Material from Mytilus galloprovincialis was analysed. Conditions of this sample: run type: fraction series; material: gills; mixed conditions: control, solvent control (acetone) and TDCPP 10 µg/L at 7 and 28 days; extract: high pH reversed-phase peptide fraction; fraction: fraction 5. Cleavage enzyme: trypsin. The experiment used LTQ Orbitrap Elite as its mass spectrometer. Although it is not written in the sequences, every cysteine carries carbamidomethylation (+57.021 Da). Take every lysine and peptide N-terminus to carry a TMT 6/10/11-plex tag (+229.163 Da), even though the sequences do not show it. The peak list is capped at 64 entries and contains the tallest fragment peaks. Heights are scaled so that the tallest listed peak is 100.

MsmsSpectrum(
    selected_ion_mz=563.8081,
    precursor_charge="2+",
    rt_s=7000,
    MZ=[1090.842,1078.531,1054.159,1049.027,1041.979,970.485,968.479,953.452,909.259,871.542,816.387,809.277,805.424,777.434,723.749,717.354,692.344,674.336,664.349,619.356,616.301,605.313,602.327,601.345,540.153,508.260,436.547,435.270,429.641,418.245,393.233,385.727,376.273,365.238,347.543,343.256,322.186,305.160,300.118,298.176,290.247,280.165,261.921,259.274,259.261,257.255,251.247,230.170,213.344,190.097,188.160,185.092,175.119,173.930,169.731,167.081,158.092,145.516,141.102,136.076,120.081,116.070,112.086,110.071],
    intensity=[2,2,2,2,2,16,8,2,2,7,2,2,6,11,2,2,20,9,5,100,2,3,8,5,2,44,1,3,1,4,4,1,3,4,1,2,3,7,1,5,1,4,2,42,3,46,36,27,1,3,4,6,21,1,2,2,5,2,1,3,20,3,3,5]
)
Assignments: 175.12 = y1, 322.19 = y2, 435.27 = y3, 619.36 = y5, 393.23 = b1, 508.26 = b2, 605.31 = b3, 692.34 = b4, 805.42 = b5, 158.09 = y1-NH3, 305.16 = y2-NH3, 418.25 = y3-NH3, 601.35 = y5-H2O, 602.33 = y5-NH3, 717.35 = y6-NH3, 674.34 = b4-H2O, 365.24 = a1, 664.35 = a4, 777.43 = a5, 167.08 = int. PS-H2O, 185.09 = int. PS, 280.17 = int. PSL-H2O, 298.18 = int. PSL, 300.12 = int. DPS, 112.09 = R-NH3 immonium, 120.08 = F immonium, 136.08 = Y immonium, 230.17 = cleaved tag
Shortlist:
1. YDPSLFR	secure, 99%
Calculated monoisotopic mass: 1125.6021 Da | Explained intensity: 60% | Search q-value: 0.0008